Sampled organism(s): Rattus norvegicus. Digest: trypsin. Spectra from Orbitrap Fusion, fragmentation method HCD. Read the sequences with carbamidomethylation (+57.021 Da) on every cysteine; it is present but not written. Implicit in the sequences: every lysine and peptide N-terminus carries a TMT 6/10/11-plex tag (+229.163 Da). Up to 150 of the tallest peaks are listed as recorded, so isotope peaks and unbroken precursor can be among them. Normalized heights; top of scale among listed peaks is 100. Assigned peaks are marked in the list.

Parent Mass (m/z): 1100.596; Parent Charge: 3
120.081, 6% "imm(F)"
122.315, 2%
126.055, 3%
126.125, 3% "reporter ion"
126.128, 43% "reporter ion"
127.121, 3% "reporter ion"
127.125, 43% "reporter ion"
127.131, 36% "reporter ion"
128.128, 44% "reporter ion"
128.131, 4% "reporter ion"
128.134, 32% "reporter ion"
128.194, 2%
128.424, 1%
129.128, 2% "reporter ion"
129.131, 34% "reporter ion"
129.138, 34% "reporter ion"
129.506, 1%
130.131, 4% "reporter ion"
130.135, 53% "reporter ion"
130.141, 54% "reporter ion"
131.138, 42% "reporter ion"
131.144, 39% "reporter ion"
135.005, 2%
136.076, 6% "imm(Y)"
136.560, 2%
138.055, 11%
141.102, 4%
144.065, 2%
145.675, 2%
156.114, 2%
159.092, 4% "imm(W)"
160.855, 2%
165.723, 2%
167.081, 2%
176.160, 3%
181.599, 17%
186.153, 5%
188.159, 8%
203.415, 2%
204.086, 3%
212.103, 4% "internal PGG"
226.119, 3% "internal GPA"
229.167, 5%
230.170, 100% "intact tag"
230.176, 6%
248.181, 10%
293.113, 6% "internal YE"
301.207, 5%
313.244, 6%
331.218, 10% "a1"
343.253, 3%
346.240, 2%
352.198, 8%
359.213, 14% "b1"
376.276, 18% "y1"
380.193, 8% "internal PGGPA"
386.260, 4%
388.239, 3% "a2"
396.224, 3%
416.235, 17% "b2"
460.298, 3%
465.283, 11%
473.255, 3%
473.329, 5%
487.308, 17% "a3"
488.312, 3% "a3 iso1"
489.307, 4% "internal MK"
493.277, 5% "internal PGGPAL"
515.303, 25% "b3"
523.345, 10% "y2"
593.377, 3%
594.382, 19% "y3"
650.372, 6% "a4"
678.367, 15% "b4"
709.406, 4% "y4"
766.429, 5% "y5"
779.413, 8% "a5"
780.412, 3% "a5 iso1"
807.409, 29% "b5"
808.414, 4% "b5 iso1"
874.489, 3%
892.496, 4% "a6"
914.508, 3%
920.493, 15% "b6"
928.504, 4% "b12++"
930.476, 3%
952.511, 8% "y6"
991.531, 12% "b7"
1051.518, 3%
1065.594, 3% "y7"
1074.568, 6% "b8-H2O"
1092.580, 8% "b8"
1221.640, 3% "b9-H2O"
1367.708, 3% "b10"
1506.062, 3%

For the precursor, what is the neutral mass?
3298.766 Da, the result of (m/z minus 1.00728) times 3.

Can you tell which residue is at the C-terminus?
Lysine [K].

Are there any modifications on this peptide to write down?
No, none to report.

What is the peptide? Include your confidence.
EGVYELATFQMKPGGPALWGDAFK
ID confidence: 0.99